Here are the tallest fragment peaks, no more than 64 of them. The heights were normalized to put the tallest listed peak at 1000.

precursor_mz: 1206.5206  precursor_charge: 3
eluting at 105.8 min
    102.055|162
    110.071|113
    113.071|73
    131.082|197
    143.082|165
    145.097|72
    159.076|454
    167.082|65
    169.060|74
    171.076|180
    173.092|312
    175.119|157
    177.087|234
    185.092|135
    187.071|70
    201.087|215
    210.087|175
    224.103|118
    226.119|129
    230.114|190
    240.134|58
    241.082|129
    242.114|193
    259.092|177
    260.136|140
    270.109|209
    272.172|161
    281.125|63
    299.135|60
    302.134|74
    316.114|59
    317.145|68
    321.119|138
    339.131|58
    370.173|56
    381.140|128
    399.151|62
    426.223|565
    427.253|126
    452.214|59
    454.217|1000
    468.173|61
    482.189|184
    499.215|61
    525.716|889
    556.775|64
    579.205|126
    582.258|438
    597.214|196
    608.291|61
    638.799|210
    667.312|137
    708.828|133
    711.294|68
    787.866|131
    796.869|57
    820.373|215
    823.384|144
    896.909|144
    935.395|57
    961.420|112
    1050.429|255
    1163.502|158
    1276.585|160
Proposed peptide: [iTRAQ4plex]-DGHPGPDDDLLGTGTAEEEGTTNDGVTAEEGTSAAS, probable
Modifications: an iTRAQ 4-plex tag on the N-terminus; Formula: C142[13C]3H225N40[15N]O67; Monoisotopic mass: 3616.5530 Da; Explained intensity: 74%; Bonds covered: 12 of 35; Source protein: Phosphatidylserine synthase 2 (Ptdss2, Q9Z1X2); Protein positions: 438-473; Organism: Mus musculus; Neutral mass: 3616.540 Da
Identified fragments: 102.055 -> E immonium, 110.071 -> H immonium, 143.082 -> int(AA), 145.097 -> int(TA-CO), 159.076 -> y2-H2O, 169.060 -> int(EG-H2O), 173.092 -> int(TA), 177.087 -> y2, 187.071 -> int(EG), 201.087 -> int(AE), 230.114 -> y3-H2O, 241.082 -> int(EE-H2O), 259.092 -> int(EE), 260.136 -> b1, 270.109 -> int(GPD), 302.134 -> int(TAE), 316.114 -> int(EEG), 317.145 -> y4-H2O, 426.223 -> a3, 454.217 -> b3, 482.189 -> int(PGPDD), 525.716 -> b9^2, 582.258 -> b10^2, 597.214 -> int(PGPDDD), 608.291 -> b5, 638.799 -> b11^2, 667.312 -> b12^2, 708.828 -> b13-H2O^2, 787.866 -> b15-H2O^2, 796.869 -> b15^2, 820.373 -> b7, 823.384 -> b16-H2O^2, 896.909 -> b17^2, 935.395 -> b8, 1050.429 -> b9, 1163.502 -> b10, 1276.585 -> b11

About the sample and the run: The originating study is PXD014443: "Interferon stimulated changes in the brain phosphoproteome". This sample is of Mus musculus origin. Recorded for this sample: material: primary astrocytes; extract: singly phosphorylated peptides; fraction: 2. Peptides were generated by digestion with trypsin. These spectra were measured on Q Exactive.